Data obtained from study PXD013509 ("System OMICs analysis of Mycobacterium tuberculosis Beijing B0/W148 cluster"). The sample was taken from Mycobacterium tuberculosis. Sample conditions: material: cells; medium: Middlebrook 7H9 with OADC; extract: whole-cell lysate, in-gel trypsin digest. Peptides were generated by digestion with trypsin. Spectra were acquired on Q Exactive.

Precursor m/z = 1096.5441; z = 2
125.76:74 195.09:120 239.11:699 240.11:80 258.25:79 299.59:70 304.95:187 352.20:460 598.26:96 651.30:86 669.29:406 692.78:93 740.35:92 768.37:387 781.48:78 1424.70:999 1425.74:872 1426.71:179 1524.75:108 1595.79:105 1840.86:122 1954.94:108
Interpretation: THLMDAVPVTLGQEFSGYAR
Posterior probability: 90%
PTMs: none | Matched intensity: 59% | Cleavages seen: 5 of 19 | Protein match: Fumarate hydratase class II (fumC, P9WN93) | Position in protein: 186-205 | Species: Mycobacterium tuberculosis | Measured neutral mass: 2191.074 Da | Order not shown by the fragments: T1-H2, M4-D5, P8-R20
Ion assignments:
1424.70 y13+
1840.86 y17+
239.11 b2+
352.20 b3+
598.26 b5+
669.29 b6+
768.37 b7+
651.30 b6-H2O+